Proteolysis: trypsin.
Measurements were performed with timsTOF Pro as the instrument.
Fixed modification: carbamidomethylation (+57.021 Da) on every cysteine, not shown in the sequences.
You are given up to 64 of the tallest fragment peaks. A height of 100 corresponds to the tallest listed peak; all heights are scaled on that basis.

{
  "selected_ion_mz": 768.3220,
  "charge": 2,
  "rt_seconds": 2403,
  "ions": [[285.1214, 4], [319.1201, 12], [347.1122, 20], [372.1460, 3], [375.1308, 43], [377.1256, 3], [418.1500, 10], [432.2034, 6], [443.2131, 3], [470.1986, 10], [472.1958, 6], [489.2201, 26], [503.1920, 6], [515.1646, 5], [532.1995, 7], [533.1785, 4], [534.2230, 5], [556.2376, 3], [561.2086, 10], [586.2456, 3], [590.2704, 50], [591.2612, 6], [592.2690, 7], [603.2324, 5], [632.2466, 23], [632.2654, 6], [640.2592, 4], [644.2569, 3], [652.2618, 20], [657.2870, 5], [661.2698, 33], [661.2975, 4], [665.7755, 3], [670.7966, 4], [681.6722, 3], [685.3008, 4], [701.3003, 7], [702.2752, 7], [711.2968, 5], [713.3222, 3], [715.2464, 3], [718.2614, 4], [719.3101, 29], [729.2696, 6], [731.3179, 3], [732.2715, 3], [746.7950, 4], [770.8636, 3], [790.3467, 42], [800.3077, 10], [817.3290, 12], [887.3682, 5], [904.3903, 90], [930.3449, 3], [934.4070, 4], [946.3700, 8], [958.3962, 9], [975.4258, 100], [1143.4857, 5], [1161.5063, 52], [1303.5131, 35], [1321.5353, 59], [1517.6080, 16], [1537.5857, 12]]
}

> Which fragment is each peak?
432.2034: y3, 489.2201: y4, 590.2704: y5, 719.3101: y6, 790.3467: y7, 904.3903: y8, 975.4258: y9, 1161.5063: y10, 1321.5353: y11, 661.2698: y11 2+, 375.1308: b3, 561.2086: b4, 632.2466: b5, 817.3290: b7, 946.3700: b8, 472.1958: y4-NH3, 701.3003: y6-H2O, 887.3682: y8-NH3, 958.3962: y9-NH3, 1143.4857: y10-H2O, 1303.5131: y11-H2O, 652.2618: y11-H2O 2+, 729.2696: b6-NH3, 800.3077: b7-NH3, 418.1500: CWA internal

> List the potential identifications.
DVCWANAETGPCR, 99%